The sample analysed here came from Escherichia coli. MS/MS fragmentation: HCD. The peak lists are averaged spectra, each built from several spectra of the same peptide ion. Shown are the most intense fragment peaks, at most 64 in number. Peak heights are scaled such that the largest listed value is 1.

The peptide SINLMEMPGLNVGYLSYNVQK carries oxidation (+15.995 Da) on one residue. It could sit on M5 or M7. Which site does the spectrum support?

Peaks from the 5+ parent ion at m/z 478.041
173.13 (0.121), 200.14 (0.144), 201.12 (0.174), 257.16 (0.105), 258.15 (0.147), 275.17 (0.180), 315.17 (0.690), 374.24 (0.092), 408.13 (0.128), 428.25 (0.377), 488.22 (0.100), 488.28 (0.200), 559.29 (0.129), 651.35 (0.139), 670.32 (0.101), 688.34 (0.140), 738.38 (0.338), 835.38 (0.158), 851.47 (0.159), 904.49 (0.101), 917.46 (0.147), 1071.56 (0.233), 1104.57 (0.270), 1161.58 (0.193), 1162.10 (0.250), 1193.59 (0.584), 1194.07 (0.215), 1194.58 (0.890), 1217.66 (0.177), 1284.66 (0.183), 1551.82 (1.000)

The signal assigned to b5 at 559.29 and b6 at 688.34 is compatible with M7 and not with M5. Assigned site M7: SINLMEM[Oxidation]PGLNVGYLSYNVQK.

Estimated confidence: 0.99
Peaks accounted for: 173.13 (a2), 201.12 (b2), 257.16 (y2-H2O), 258.15 (y2-NH3), 275.17 (y2), 315.17 (b3), 374.24 (y3), 408.13 (int MEM[Oxidation]), 428.25 (b4), 488.22 (int NLME), 488.28 (y4), 559.29 (b5), 651.35 (y5), 670.32 (b6-H2O), 688.34 (b6), 738.38 (y6), 835.38 (b7), 851.47 (y7), 1071.56 (y9), 1193.59 (p++), 1284.66 (y11), 1551.82 (y14)